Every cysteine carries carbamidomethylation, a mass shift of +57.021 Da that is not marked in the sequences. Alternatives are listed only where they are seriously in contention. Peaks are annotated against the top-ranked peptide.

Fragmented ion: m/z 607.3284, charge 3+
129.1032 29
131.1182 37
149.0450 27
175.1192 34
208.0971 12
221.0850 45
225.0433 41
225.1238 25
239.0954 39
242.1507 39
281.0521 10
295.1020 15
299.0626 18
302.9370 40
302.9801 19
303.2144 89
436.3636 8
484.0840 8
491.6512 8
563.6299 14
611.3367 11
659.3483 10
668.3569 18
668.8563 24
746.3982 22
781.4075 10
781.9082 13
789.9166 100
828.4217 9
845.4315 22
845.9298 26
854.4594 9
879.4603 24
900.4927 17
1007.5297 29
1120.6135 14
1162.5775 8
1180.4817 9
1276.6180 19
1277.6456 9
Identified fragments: [(789.9166, "y14++"), (303.2144, "y2+"), (242.1507, "b2+"), (175.1192, "y1+"), (1007.5297, "y8+"), (845.9298, "y15-NH3++ isotope"), (225.1238, "b2-NH3+"), (668.8563, "y11++ isotope"), (845.4315, "y15-NH3++"), (746.3982, "y13++"), (668.3569, "y11++"), (1120.6135, "y9+"), (781.9082, "y14-NH3++ isotope"), (611.3367, "y10++"), (659.3483, "y11-H2O++"), (781.4075, "y14-NH3++")]
Peptide call: LQSGVNTLQGFKEDKR [0.99]
Calculated monoisotopic mass: 1818.9588 Da; Matched intensity: 51%; Cleavages seen: 8 of 15; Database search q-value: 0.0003; Species: Homo sapiens; Neutral mass: 1818.963 Da

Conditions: The sample is from Homo sapiens. enzyme=trypsin. Setup: Q Exactive HF, HCD.